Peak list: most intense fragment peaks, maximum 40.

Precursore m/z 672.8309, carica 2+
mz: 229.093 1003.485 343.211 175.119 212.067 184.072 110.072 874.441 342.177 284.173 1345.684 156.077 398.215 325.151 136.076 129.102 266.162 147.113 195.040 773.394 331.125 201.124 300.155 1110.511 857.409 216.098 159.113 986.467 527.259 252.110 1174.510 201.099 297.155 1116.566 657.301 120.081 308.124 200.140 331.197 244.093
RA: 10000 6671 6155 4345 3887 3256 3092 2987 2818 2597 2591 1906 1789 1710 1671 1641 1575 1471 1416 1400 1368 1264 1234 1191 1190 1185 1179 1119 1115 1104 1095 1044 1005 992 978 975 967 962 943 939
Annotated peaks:
* 110.07 = imm(H)
* 120.08 = imm(F)
* 129.10 = y1-H2O+
* 147.11 = y1+
* 201.10 = a2+
* 201.12 = TV internal
* 212.07 = b2-NH3+
* 216.10 = EN-CO internal
* 229.09 = b2+
* 244.09 = EN internal
* 252.11 = NH internal
* 266.16 = y2-H2O+
* 284.17 = y2+
* 325.15 = b3-NH3+
* 342.18 = b3+
* 398.22 = y3+
* 527.26 = y4+
* 657.30 = y5-NH3+
* 773.39 = y6+
* 857.41 = y7-NH3+
* 874.44 = y7+
* 986.47 = y8-NH3+
* 1003.49 = y8+
* 1116.57 = y9+
Peptide call: NNLETVFENHK (almost certain, 99%)
Modified residues: none; Theoretical neutral mass: 1343.6470 Da; Cleavages seen: 8 of 10; Measured neutral mass: 1343.647 Da; Residues the ladder does not order: V6-F7

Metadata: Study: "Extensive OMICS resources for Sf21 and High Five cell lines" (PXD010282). The study covers Spodoptera frugiperda and Trichoplusia ni. Sample details: strain: Sf21; material: cells; extract: tryptic peptides, high pH reversed-phase prefractionated; method: MaxQuant Andromeda peak list, HCD FTMS. The proteins had been digested by trypsin. Charge deconvolution was applied to those fragments whose charge was readable.